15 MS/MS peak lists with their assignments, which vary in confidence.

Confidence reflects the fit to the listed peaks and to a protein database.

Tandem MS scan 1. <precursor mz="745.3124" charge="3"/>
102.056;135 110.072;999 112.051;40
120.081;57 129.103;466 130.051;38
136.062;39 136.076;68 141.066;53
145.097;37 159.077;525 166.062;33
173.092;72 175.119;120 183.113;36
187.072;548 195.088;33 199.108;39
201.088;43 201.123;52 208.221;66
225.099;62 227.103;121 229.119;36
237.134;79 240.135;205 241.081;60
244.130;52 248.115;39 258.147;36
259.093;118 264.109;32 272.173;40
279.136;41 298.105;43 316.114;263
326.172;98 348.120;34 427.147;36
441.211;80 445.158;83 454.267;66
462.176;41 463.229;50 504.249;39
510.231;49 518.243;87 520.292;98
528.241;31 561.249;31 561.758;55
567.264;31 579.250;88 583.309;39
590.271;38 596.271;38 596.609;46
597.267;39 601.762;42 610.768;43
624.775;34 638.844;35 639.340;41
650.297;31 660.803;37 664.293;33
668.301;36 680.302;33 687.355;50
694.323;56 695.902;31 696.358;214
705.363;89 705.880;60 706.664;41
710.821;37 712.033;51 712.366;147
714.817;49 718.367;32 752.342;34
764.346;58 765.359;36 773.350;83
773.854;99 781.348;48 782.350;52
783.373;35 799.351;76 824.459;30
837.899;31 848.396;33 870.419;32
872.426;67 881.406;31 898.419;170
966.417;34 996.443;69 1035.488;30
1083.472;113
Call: DAEEKPEVHSGS[+79.9663]ATTSSHGEV
Probability correct: 50%
Other candidates: DAEEKPEVHSGSAT[+79.9663]TSSHGEV (prob. 30%); DAEEKPEVHSGSATTS[+79.9663]SHGEV (prob. 10%); DAEEKPEVHSGSATTSS[+79.9663]HGEV (prob. 5%)
The doubt is over which residue is modified.
Interpreted peaks, assuming the first:
110.072,H immonium
187.072,b2+
159.077,a2+
316.114,b3+
240.135,int(EK-H2O)
898.419,b8+
102.056,E immonium
227.103,int(PE)
259.093,int(EE)
326.172,int(PEV)
518.243,b9++
445.158,b4+
441.211,y4+
237.134,int(VH)
799.351,b7+
173.092,int(AT)
454.267,int(KPEV)
225.099,int(HS)
241.081,int(EE-H2O)
561.758,b10++
463.229,int(PEVH)
510.231,y5-H2O+
298.105,b3-H2O+
201.088,int(AE)
199.108,int(PE-CO)
597.267,y6-H2O+
590.271,b11++
710.821,b14-H3PO4++
145.097,int(AT-CO)
427.147,b4-H2O+
229.119,y2-H2O+
258.147,int(EK)
624.775,b12-H3PO4++
195.088,int(HG)
870.419,a8+
528.241,y5+
1035.488,b9+

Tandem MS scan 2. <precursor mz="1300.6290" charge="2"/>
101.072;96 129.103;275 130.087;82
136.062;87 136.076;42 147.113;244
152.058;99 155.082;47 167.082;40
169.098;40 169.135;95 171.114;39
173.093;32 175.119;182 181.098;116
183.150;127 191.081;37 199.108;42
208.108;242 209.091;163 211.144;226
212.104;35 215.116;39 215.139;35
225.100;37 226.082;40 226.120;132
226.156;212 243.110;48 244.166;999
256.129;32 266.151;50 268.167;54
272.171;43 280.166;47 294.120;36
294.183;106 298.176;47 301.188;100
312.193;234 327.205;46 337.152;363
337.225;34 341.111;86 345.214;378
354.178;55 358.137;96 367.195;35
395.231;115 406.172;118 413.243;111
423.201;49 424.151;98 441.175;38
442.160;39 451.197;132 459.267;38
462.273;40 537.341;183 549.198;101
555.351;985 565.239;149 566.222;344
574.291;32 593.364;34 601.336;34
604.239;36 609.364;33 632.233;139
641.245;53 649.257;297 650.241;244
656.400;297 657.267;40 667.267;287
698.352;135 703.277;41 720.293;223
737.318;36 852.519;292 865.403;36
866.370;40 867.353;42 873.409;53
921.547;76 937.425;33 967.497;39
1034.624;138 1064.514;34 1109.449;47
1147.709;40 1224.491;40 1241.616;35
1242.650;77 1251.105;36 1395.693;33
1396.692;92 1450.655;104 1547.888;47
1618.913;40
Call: QPQNDTAEAGDDLIIS[+79.9663]PVTPLTPK
Probability correct: 99%
Other candidates: n/a
Interpreted peaks:
244.166,y2+
555.351,y5+
345.214,y3+
337.152,b3-NH3+
566.222,b5-NH3+
656.400,y6+
852.519,y8+
667.267,b6-NH3+
129.103,y1-H2O+
147.113,y1+
208.108,b2-H2O+
312.193,int(TPL)
211.144,int(PL)
226.156,y2-H2O+
537.341,y5-H2O+
209.091,b2-NH3+
565.239,b5-H2O+
1034.624,y10-H3PO4+
226.120,b2+
451.197,b4-NH3+
183.150,int(PL-CO)
181.098,int(TP-H2O)
395.231,int(PVTP)
413.243,int(TPLT)
294.183,int(TPL-H2O)
1450.655,b14-H2O+
101.072,a1+
358.137,int(QND)
130.087,y1-NH3+
921.547,y9-H3PO4+
354.178,b3+
243.110,int(QN)
298.176,int(PVT)
280.166,int(PVT-H2O)
1109.449,b11-H2O+
155.082,int(TA-H2O)
327.205,y3-H2O+
867.353,b8-NH3+
199.108,int(TP)
1147.709,y11-H3PO4+
866.370,b8-H2O+
1618.913,y16-H3PO4+
171.114,int(TP-CO)
215.116,int(QN-CO)
737.318,b7-H2O+
215.139,int(LT)
609.364,int(PVTPLT)
173.093,int(TA)

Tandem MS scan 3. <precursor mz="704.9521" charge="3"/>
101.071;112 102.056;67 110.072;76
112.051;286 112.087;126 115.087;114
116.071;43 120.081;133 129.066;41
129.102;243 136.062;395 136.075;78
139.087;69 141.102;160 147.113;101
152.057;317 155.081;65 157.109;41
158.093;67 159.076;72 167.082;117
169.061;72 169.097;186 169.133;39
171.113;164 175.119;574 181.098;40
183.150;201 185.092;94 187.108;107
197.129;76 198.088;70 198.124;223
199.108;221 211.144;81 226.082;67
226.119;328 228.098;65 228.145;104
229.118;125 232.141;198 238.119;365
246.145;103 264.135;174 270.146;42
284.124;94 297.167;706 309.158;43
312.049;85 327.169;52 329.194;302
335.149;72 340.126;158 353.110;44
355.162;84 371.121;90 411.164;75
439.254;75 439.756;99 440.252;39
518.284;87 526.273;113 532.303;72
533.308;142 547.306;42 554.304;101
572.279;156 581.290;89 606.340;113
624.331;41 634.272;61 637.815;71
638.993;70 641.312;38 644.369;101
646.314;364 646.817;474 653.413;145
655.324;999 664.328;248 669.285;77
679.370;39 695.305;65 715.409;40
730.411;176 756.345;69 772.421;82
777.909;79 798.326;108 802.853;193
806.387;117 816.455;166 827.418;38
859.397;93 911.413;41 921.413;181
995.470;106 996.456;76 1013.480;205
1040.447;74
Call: AFNHRT[+79.9663]S[+79.9663]VEIESEYDR
Probability correct: 90%
Other candidates: n/a
Interpreted peaks:
175.119,y1+
120.081,F immonium
112.087,R-NH3 immonium
798.326,y6+
136.075,Y immonium
669.285,y5+
110.072,H immonium
1040.447,y8+
335.149,y5++
158.093,y1-NH3+
102.056,E immonium
911.413,y7+
157.109,y1-H2O+

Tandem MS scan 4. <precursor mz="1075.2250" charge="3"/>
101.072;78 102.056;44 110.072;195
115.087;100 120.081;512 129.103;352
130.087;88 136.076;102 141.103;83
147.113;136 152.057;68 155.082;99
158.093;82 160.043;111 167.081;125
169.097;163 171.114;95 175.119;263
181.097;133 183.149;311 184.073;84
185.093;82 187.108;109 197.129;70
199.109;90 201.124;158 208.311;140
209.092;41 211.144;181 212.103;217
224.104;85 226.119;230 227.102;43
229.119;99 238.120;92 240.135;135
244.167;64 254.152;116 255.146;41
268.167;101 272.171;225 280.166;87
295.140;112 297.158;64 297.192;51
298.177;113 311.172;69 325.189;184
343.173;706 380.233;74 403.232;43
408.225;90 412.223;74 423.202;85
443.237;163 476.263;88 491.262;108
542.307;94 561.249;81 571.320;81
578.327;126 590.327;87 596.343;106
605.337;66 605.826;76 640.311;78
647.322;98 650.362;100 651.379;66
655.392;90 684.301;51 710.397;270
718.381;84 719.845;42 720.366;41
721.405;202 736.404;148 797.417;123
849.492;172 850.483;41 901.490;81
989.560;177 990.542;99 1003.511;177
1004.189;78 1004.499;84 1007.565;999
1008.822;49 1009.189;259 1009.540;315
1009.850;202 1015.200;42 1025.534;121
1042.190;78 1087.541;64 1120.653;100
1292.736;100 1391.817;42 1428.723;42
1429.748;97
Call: VATPNISALPLS[+79.9663]PGS[+79.9663]PGIVTAIPLSPAVGNPR
Probability correct: 35%
Other candidates: VATPNIS[+79.9663]ALPLS[+79.9663]PGSPGIVTAIPLSPAVGNPR (prob. 15%); VATPNIS[+79.9663]ALPLSPGS[+79.9663]PGIVTAIPLSPAVGNPR (prob. 15%); VAT[+79.9663]PNISALPLS[+79.9663]PGSPGIVTAIPLSPAVGNPR (prob. 10%); other (prob. 25%)
The doubt is over which residue is modified.
Interpreted peaks, assuming the first:
1007.565,y10+
710.397,y7+
175.119,y1+
272.171,y2+
325.189,int(PNI)
989.560,y10-H2O+
849.492,b9-H2O+
443.237,y4+
736.404,b8-H2O+
578.327,b6-H2O+
254.152,b3-H2O+
298.177,int(PLS)
596.343,b6+
268.167,int(PGI)
1120.653,y11+
1292.736,y13+
990.542,y10-NH3+
171.114,b2+
542.307,y5+
280.166,int(PLS-H2O)
158.093,y1-NH3+
412.223,int(PNIS)
244.167,a3+
1391.817,y14+
255.146,y2-NH3+

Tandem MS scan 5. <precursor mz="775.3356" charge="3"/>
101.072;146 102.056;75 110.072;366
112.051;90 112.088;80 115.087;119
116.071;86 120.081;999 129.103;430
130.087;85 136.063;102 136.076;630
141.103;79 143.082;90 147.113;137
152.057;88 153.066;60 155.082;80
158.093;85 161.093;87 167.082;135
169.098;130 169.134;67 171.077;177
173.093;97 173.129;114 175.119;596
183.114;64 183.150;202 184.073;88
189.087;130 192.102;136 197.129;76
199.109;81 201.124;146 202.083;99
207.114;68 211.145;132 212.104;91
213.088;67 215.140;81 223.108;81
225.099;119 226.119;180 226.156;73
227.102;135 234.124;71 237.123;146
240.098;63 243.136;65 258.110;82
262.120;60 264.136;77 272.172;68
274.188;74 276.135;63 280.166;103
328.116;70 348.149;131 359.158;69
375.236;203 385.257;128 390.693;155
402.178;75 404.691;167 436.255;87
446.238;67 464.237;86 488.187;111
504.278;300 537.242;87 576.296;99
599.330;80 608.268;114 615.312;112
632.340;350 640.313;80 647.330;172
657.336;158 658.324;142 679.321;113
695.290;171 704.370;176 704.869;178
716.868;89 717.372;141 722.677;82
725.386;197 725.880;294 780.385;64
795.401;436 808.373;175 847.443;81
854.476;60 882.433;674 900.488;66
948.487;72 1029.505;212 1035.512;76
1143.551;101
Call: YTHS[+79.9663]HSISTSNFSYQETVR
Probability correct: 60%
Other candidates: YTHSHS[+79.9663]ISTSNFSYQETVR (prob. 30%)
The doubt is over which residue is modified.
Interpreted peaks, assuming the first:
120.081,F immonium
882.433,y7+
136.076,Y immonium
175.119,y1+
795.401,y6+
110.072,H immonium
632.340,y5+
504.278,y4+
1029.505,y8+
375.236,y3+
171.077,int(ST-H2O)
808.373,b7-H3PO4+
695.290,b6-H3PO4+
404.691,b7-H3PO4++
101.072,Q immonium
201.124,int(SI)
237.123,a2+
348.149,b6-H3PO4++
189.087,int(ST)
225.099,int(HS)
173.129,int(SI-CO)
615.312,y5-NH3+
488.187,b8-H2O++
1143.551,y9+
202.083,int(SN)
184.073,int(SN-H2O)
161.093,int(ST-CO)
158.093,y1-NH3+
258.110,int(QE)
112.088,R-NH3 immonium
402.178,b3+
102.056,E immonium
274.188,y2+
234.124,int(NF-CO)
359.158,int(QET)
183.114,int(SI-H2O)
240.098,int(QE-H2O)
262.120,int(NF)

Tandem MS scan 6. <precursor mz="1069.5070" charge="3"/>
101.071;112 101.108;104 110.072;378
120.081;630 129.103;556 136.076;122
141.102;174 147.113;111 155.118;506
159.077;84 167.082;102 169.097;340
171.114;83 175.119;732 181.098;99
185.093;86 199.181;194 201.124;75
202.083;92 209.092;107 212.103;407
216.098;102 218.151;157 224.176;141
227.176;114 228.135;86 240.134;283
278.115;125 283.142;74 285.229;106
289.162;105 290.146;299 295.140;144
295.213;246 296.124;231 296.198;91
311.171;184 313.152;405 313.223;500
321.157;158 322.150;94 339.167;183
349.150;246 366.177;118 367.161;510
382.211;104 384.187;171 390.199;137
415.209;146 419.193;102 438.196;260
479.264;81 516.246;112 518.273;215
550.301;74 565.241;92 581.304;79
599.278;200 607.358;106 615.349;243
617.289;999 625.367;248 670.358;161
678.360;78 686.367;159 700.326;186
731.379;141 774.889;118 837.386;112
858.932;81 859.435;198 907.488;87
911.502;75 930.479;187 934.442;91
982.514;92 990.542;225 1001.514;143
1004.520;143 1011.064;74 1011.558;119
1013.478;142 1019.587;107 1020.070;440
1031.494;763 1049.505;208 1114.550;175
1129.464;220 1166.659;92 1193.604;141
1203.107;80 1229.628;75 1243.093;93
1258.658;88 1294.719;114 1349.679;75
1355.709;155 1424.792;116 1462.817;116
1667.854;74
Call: KLAPNTPPSLFQPAPSHIT[+79.9663]PPHT[+79.9663]PTEDR
Probability correct: 95%
Other candidates: n/a
Interpreted peaks:
617.289,y5+
1031.494,y9-H3PO4+
175.119,y1+
120.081,F immonium
313.223,b3+
313.152,int(PNT)
110.072,H immonium
290.146,y2+
625.367,b6+
295.213,b3-H2O+
990.542,b19-H3PO4++
1129.464,y9+
599.278,y5-H2O+
700.326,y6-H3PO4+
384.187,int(APNT)
670.358,int(PPSLFQ)
295.140,int(PNT-H2O)
224.176,b2-H2O+
1462.817,b14+
1294.719,b12+
516.246,y9-H3PO4++
101.071,Q immonium
837.386,y7-H3PO4+
1019.587,b10+
285.229,a3+
607.358,b6-H2O+
101.108,a1+
419.193,y3+
322.150,int(PSH)
1166.659,b11+
565.241,y9++
296.198,b3-NH3+
934.442,y8-H3PO4+
283.142,int(APN)

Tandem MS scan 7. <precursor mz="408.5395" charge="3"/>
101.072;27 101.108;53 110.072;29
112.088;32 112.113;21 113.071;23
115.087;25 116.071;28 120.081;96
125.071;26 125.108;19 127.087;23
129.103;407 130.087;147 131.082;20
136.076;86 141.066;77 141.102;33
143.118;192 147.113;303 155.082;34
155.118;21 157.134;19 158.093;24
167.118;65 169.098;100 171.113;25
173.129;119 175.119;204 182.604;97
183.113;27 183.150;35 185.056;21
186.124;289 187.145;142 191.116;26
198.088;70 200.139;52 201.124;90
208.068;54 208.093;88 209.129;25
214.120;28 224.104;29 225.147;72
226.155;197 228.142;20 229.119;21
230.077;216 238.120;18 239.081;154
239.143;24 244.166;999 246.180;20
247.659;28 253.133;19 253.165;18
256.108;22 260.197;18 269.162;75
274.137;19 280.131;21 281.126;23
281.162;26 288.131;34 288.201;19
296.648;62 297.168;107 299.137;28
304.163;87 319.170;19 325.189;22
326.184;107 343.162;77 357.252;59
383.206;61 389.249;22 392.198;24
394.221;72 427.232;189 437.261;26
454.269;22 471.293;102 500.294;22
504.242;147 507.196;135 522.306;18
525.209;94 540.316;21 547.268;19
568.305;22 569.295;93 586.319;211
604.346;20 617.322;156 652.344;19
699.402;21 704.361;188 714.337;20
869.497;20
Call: KGT[+79.9663]GTLDNLPK
Probability correct: 95%
Other candidates: n/a
Interpreted peaks:
244.166,y2+
129.103,y1-H2O+
147.113,y1+
186.124,b2+
586.319,y5+
226.155,y2-H2O+
427.232,b5-H3PO4+
130.087,y1-NH3+
507.196,b5-H2O+
326.184,b4-H3PO4+
471.293,y4+
169.098,b2-NH3+
525.209,b5+
569.295,y5-NH3+
343.162,int(LDN)
269.162,b3-H3PO4+
357.252,y3+
101.108,a1+
214.120,b5-H3PO4++
568.305,y5-H2O+
325.189,int(NLP)
454.269,y4-NH3+
699.402,y6+
540.316,b6-H3PO4+

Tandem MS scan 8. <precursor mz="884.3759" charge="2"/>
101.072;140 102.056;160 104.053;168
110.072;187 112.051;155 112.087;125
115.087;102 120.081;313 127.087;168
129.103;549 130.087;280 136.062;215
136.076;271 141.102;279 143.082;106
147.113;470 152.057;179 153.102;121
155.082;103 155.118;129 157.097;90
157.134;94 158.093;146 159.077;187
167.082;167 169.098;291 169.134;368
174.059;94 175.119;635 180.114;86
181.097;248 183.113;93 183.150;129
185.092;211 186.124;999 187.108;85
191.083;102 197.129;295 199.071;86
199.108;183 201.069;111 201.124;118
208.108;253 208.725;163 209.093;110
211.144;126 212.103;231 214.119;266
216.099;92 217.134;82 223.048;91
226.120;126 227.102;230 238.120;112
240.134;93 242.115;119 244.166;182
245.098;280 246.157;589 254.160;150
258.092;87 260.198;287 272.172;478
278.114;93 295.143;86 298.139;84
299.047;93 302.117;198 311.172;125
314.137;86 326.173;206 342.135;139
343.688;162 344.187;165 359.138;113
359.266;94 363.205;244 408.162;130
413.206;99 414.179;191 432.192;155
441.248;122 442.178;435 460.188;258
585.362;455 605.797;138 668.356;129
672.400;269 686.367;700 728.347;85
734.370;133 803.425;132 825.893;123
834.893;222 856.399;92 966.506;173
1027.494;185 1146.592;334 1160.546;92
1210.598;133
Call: S[+79.9663]MTGTPM[+15.9949]YMSPEVIK
Probability correct: 85%
Other candidates: SMTGT[+79.9663]PM[+15.9949]YMSPEVIK (prob. 10%); SMT[+79.9663]GTPM[+15.9949]YMSPEVIK (prob. 5%)
The doubt is over which residue is modified.
Interpreted peaks, assuming the first:
129.103,y1-H2O+
147.113,y1+
585.362,y5+
1146.592,y10-CH4SO+
260.198,y2+
130.087,y1-NH3+
136.076,Y immonium
672.400,y6+
460.188,b5-H3PO4+
302.117,b3-H3PO4+
966.506,y8+
104.053,M immonium
102.056,E immonium
605.797,y10++
1210.598,y10+
359.138,b4-H3PO4+
201.069,b2-H3PO4+
359.266,y3+
299.047,b2+

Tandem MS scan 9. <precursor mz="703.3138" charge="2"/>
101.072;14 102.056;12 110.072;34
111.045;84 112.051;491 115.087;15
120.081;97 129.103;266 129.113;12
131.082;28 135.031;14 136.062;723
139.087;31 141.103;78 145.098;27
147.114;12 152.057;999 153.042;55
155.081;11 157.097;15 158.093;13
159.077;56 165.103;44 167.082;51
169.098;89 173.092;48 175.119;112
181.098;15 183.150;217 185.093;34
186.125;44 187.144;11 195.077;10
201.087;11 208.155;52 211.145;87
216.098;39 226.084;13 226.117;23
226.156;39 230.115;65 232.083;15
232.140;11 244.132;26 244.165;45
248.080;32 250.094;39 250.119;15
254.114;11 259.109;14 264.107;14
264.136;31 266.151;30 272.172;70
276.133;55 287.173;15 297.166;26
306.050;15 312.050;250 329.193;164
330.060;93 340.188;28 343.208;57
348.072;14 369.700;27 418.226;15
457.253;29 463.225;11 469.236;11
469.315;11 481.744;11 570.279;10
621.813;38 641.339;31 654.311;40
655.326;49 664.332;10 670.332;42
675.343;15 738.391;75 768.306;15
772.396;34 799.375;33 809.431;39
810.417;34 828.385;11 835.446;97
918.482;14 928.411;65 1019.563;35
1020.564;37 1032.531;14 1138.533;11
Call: FQNT[+79.9663]PPPSPGGAR
Probability correct: 90%
Other candidates: n/a
Interpreted peaks:
175.119,y1+
835.446,y9+
120.081,F immonium
738.391,y8+
276.133,b2+
641.339,y7+
264.136,y6-NH3++
457.253,y5+
369.700,y8++
418.226,y9++
918.482,y10-H3PO4+
1032.531,y11-H3PO4+
101.072,Q immonium
259.109,b2-NH3+
158.093,y1-NH3+
129.113,R immonium

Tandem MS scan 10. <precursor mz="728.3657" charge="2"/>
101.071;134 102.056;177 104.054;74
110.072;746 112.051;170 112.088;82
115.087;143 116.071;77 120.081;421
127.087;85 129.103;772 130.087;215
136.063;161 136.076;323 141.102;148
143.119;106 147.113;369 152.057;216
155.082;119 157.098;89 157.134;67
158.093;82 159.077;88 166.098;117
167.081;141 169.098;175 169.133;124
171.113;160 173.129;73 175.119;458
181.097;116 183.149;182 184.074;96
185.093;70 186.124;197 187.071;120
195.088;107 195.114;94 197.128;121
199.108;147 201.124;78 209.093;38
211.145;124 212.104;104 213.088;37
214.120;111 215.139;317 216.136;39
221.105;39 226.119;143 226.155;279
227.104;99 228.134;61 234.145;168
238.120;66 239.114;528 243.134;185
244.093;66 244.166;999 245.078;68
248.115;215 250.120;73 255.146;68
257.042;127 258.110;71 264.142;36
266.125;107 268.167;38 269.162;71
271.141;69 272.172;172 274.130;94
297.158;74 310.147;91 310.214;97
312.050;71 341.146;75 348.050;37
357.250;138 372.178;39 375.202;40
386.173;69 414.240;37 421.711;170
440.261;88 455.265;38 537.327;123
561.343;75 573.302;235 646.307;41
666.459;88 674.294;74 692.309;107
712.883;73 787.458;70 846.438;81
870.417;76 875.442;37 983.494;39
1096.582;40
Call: HTAPESS[+79.9663]PVLLPK
Probability correct: 60%
Other candidates: HTAPES[+79.9663]SPVLLPK (prob. 35%)
The doubt is over which residue is modified.
Interpreted peaks, assuming the first:
244.166,y2+
129.103,y1-H2O+
110.072,H immonium
239.114,b2+
147.113,y1+
226.155,y2-H2O+
130.087,y1-NH3+
102.056,E immonium
357.250,y3+
310.214,int(PVL)
666.459,y6+
646.307,b12-H2O++
221.105,b2-H2O+

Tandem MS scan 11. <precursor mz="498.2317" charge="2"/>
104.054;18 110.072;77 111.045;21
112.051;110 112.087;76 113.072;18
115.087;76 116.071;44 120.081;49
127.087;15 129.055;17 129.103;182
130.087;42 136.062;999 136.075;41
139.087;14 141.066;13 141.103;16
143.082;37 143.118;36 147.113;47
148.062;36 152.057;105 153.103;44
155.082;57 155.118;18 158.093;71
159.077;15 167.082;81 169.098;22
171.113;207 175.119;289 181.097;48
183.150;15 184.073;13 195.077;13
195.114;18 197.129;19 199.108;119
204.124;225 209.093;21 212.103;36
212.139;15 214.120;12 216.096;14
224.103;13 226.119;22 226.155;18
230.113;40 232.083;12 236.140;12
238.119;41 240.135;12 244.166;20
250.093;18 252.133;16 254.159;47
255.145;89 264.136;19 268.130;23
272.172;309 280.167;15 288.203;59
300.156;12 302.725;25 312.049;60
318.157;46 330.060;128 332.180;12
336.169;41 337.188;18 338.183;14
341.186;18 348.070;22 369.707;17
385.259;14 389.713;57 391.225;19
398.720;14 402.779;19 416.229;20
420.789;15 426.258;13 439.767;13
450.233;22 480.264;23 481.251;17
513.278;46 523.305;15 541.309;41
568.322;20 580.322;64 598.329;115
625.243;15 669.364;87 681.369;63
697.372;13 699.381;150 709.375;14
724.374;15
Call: TPTGS[+79.9663]SLPR
Probability correct: 75%
Other candidates: TPTGSS[+79.9663]LPR (prob. 25%)
The doubt is over which residue is modified.
Interpreted peaks, assuming the first:
272.172,y2+
175.119,y1+
171.113,a2+
699.381,y7-H3PO4+
199.108,b2+
598.329,y6-H3PO4+
255.145,y2-NH3+
112.087,R-NH3 immonium
158.093,y1-NH3+
181.097,b2-H2O+
254.159,y2-H2O+
541.309,y5-H3PO4+
398.720,y8-H3PO4++
385.259,y3+
300.156,b3+

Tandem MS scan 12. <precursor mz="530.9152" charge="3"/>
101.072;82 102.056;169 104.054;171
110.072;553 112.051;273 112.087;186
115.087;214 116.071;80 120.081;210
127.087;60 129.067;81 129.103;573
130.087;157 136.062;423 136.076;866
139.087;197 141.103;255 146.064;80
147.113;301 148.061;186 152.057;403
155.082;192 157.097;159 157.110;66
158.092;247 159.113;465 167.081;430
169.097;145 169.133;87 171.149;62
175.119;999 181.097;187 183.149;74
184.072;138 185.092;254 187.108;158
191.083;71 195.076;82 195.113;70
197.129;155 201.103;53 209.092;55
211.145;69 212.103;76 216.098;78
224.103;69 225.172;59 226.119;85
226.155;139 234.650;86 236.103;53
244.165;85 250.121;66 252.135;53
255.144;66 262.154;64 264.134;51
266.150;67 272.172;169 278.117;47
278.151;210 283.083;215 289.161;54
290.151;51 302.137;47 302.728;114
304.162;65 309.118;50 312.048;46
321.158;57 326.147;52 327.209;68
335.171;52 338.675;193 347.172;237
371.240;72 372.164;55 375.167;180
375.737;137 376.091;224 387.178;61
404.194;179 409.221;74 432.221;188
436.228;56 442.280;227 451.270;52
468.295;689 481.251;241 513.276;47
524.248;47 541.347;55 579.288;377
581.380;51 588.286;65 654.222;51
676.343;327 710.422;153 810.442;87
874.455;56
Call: QGS[+79.9663]GAAGGSGAELPPVR
Probability correct: 70%
Other candidates: QGSGAAGGS[+79.9663]GAELPPVR (prob. 20%)
The doubt is over which residue is modified.
Interpreted peaks, assuming the first:
175.119,y1+
468.295,y4+
158.092,a2+
112.087,R-NH3 immonium
102.056,E immonium
710.422,y6+
234.650,y4++
101.072,a1+
371.240,y3+
157.110,y1-H2O+
451.270,y4-NH3+
581.380,y5+

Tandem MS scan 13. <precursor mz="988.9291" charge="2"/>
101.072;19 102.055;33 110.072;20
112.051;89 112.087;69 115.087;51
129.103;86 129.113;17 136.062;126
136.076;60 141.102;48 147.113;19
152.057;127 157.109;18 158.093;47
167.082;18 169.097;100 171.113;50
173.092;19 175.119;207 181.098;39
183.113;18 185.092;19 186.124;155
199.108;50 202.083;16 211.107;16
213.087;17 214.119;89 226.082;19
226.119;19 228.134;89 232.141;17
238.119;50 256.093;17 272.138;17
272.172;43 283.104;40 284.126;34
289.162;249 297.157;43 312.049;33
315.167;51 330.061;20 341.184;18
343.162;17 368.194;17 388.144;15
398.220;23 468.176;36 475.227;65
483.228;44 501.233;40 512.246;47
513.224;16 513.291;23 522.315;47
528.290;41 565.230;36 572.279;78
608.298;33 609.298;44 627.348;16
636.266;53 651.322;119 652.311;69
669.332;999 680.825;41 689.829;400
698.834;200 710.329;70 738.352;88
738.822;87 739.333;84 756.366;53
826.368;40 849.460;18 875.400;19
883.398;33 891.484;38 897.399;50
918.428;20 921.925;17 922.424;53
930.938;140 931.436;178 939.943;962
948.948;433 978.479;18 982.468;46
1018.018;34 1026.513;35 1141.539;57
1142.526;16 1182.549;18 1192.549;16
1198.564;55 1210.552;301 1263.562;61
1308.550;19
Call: LNSADYGYTRS[+79.9663]PPGEGGR
Probability correct: 95%
Other candidates: n/a
Interpreted peaks:
669.332,y7+
939.943,p-H3PO4++
689.829,y13-H3PO4++
1210.552,b11-H3PO4+
289.162,y3+
175.119,y1+
651.322,y7-H2O+
228.134,b2+
738.352,y8-H3PO4+
738.822,y13++
572.279,y6+
652.311,y7-NH3+
112.087,R-NH3 immonium
475.227,y5+
136.076,Y immonium
1141.539,b10+
315.167,b3+
158.093,y1-NH3+
297.157,b3-H2O+
501.233,b5+
826.368,y16-H3PO4++
284.126,int(PGE)
608.298,y12-H3PO4++
883.398,y17-H3PO4++
102.055,E immonium
157.109,y1-H2O+
368.194,b4-H2O+
232.141,y2+
272.138,y3-NH3+
129.113,R immonium
202.083,int(NS)
211.107,b2-NH3+
388.144,int(NSAD)

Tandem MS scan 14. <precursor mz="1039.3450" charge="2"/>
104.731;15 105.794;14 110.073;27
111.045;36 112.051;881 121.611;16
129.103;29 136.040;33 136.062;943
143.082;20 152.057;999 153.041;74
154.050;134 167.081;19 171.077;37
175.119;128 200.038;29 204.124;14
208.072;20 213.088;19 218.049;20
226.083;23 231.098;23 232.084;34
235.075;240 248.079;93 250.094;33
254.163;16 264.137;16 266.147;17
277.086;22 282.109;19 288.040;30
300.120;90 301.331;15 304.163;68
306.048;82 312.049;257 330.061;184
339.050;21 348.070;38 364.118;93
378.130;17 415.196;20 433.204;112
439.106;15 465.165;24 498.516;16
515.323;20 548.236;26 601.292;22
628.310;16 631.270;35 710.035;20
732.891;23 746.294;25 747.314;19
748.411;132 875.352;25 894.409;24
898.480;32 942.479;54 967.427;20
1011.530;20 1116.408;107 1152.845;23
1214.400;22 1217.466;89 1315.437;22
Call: SM[+15.9949]ETSLTGS[+79.9663]DEDT[+79.9663]DEER
Probability correct: 40%
Other candidates: SM[+15.9949]ETSLT[+79.9663]GSDEDT[+79.9663]DEER (prob. 25%); SM[+15.9949]ETS[+79.9663]LTGSDEDT[+79.9663]DEER (prob. 20%); other (prob. 15%)
The doubt is over which residue is modified.
Interpreted peaks, assuming the first:
235.075,b2+
175.119,y1+
433.204,y3+
364.118,b3+
300.120,b3-CH4SO+
304.163,y2+
171.077,b2-CH4SO+
631.270,y5-H3PO4+
548.236,y4+
746.294,y6-H3PO4+
465.165,b4+
1315.437,y11-H3PO4+
415.196,y3-H2O+

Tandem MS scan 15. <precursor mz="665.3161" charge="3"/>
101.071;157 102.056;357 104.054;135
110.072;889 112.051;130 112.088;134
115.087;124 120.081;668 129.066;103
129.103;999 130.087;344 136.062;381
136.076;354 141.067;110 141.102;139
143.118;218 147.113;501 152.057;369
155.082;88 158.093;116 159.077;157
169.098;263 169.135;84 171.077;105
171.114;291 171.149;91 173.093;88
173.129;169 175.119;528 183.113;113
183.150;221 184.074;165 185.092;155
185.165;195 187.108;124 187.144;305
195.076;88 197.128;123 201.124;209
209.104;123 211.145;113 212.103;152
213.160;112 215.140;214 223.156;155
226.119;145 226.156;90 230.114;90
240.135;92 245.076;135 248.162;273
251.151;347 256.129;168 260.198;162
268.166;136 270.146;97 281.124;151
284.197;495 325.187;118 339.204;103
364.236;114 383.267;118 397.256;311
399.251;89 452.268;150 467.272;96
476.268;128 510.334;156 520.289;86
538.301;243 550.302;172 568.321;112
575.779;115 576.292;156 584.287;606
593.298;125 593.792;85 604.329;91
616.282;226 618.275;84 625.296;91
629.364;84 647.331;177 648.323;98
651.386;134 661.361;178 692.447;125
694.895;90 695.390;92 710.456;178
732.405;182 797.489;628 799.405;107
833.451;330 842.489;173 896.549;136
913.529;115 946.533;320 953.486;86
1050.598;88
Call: NPS[+79.9663]LM[+15.9949]GSDEAVSSLLHLK
Probability correct: 60%
Other candidates: NPSLM[+15.9949]GS[+79.9663]DEAVSSLLHLK (prob. 35%)
The doubt is over which residue is modified.
Interpreted peaks, assuming the first:
129.103,y1-H2O+
110.072,H immonium
797.489,y7+
147.113,y1+
102.056,E immonium
130.087,y1-NH3+
397.256,y3+
710.456,y6+
260.198,y2+
212.103,b2+
281.124,b3-H3PO4+
896.549,y8+
104.054,M immonium
692.447,y6-H2O+
364.236,int(LLH)
399.251,y7++
195.076,b2-NH3+

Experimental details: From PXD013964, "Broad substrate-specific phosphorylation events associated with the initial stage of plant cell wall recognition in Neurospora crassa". Sampled organism(s): Neurospora crassa. Digestion of the proteins employed trypsin. Recorded on Q Exactive.